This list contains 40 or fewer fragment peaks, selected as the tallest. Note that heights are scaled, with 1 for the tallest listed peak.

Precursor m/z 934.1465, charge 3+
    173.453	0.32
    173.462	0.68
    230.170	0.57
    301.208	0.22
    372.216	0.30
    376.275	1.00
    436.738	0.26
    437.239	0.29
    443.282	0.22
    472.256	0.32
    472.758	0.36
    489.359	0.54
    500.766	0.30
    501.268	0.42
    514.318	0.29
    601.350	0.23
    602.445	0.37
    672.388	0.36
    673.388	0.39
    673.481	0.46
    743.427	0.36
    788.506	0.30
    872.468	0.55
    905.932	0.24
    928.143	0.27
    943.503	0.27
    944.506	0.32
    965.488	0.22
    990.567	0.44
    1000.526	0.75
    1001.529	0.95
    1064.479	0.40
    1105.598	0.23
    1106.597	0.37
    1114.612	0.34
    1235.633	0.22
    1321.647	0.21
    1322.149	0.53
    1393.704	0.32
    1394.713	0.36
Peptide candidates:
#1 (tmt)-AAAASAAEAGIATTGTEDSDDALLK(tmt) and a sodium ion in place of a proton (+21.982 Da), position not fixed by the fragments (90%)
Observed mass: 2799.418 Da
What each peak is:
    173.453	0.32 = none
    173.462	0.68 = none
    230.170	0.57 = intact tag
    301.208	0.22 = b(1)+
    372.216	0.30 = none
    376.275	1.00 = y(1)+
    436.738	0.26 = none
    437.239	0.29 = none
    443.282	0.22 = b(3)+
    472.256	0.32 = none
    472.758	0.36 = none
    489.359	0.54 = y(2)+
    500.766	0.30 = none
    501.268	0.42 = none
    514.318	0.29 = b(4)+
    601.350	0.23 = b(5)+
    602.445	0.37 = y(3)+
    672.388	0.36 = b(6)+
    673.388	0.39 = none
    673.481	0.46 = y(4)+
    743.427	0.36 = b(7)+
    788.506	0.30 = y(5)+
    872.468	0.55 = b(8)+
    905.932	0.24 = none
    928.143	0.27 = p-H2O+++
    943.503	0.27 = b(9)+
    944.506	0.32 = none
    965.488	0.22 = none
    990.567	0.44 = y(7)+
    1000.526	0.75 = b(10)+
    1001.529	0.95 = b(10)+ 13C
    1064.479	0.40 = none
    1105.598	0.23 = y(8)+
    1106.597	0.37 = none
    1114.612	0.34 = none
    1235.633	0.22 = none
    1321.647	0.21 = none
    1322.149	0.53 = none
    1393.704	0.32 = none
    1394.713	0.36 = none

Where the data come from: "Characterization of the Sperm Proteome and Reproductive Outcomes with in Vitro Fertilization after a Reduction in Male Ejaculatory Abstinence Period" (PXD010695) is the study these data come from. Biological source: Homo sapiens. The study asks why semen from a short ejaculatory abstinence gives better sperm quality and IVF outcomes. Normal men gave a semen sample after 3–7 days of abstinence and a second one after 1–3 hours, and sperm proteomes and protein lysine modifications were compared between the two abstinence periods. The sample: material: sperm from semen; clinical group: normal. Proteolysis: trypsin. Tandem mass spectra were obtained on Orbitrap Fusion by means of HCD fragmentation.